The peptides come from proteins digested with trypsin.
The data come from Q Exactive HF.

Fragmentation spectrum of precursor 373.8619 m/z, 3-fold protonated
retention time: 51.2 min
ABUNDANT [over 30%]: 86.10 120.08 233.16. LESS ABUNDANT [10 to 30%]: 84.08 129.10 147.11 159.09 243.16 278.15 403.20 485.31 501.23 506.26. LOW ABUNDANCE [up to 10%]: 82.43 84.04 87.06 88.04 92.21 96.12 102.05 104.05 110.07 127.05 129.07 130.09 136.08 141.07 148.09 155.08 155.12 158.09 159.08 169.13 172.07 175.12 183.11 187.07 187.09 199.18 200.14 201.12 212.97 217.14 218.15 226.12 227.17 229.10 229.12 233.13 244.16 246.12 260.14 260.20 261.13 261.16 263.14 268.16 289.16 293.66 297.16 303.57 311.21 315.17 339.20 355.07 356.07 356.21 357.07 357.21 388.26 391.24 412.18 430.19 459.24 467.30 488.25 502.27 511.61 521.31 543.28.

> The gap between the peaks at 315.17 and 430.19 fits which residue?
For a gap of 115.02, the match is aspartate (D), with residue mass 115.03.

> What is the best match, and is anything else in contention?
1. DAKDAIDLMK 0.99

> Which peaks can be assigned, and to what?
y1 = 147.11, y2 = 278.15, y3 = 391.24, y4 = 506.26, y7^2+ = 403.20, b2 = 187.07, b3 = 315.17, b4 = 430.19, b5 = 501.23, y1-H2O = 129.10, y1-NH3 = 130.09, y2-H2O = 260.14, y2-NH3 = 261.13, y4-H2O = 488.25, b3-H2O = 297.16, b4-H2O = 412.18, a1 = 88.04, a2 = 159.08, imm(K-NH3) = 84.08, imm(L/I) = 86.10, imm(M) = 104.05

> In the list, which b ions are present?
b2, b3, b4 and b5.

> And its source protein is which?
Biphenyl hydrolase like (BPHL, F1MFG7), residues 129 to 138.

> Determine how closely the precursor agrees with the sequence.
The theoretical value, m/z 373.8620, yields a relative error of -0.3 ppm.